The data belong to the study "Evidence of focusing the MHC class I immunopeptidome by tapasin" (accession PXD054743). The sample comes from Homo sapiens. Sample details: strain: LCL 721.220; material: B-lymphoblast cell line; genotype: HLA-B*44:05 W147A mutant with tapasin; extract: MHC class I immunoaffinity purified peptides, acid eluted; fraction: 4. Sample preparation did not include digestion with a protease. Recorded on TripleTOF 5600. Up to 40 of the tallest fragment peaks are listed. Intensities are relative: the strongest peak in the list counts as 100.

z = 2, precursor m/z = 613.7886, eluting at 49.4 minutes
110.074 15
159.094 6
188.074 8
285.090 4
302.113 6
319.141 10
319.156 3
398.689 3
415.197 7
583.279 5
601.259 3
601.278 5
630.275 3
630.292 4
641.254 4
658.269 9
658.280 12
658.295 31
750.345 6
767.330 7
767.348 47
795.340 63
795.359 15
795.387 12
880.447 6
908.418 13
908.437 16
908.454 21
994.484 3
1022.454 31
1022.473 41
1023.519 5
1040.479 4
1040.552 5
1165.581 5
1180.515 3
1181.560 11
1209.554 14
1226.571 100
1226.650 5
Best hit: REEWGHLNW - firm
Chemical formula: C56H75N17O15 | Calculated mass: 1225.5629 Da | Share of listed intensity explained: 48% | From protein: Zinc finger protein 789 (ZNF789, Q5FWF6) | Location: 22-30 | Organism: Homo sapiens | Order not fixed by the main ion series: R1-E3
Fragment ions: y2 at 319.141 | b3 at 415.197 | b4 at 601.278 | b5 at 658.295 | b6 at 795.359 | b7 at 908.437 | b8 at 1022.473 | y2-NH3 at 302.113 | b4-H2O at 583.279 | b5-NH3 at 641.254 | a5 at 630.292 | a7 at 880.447 | a8 at 994.484 | precursor at 1226.571 | immonium H at 110.074 | immonium W at 159.094